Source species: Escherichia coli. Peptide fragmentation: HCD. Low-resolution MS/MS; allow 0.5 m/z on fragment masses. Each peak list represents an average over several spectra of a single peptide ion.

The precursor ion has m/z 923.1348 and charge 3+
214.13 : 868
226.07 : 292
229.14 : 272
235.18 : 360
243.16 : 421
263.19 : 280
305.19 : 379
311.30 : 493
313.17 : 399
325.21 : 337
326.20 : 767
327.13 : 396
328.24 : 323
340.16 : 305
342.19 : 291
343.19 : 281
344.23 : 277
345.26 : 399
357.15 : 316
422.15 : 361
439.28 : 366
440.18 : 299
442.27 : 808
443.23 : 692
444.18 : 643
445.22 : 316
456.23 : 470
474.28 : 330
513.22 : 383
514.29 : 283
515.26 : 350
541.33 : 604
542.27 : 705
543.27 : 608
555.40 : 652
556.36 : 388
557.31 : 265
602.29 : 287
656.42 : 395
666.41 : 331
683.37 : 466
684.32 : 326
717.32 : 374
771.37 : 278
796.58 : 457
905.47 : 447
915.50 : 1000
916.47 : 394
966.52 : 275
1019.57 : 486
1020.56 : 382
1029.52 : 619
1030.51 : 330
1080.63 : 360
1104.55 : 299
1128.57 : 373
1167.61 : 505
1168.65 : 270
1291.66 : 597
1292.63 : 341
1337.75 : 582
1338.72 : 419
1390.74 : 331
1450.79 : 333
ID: VNPIDFEN(deam)SEGNLGLSNAVLQHLASK, 55% or VNPIDFENSEGN(deam)LGLSNAVLQHLASK, 30%
The site of the modification is ambiguous.
Fragment matches (best match):
b2 214.13
y3 305.19
b3 311.30
y6++ 342.19
y5 555.40
b11++ 602.29
y6 683.37
y7 796.58
y9 966.52
y10 1080.63
y11 1167.61
y11 isotope 1168.65
y13 1337.75
y13 isotope 1338.72
y14 1450.79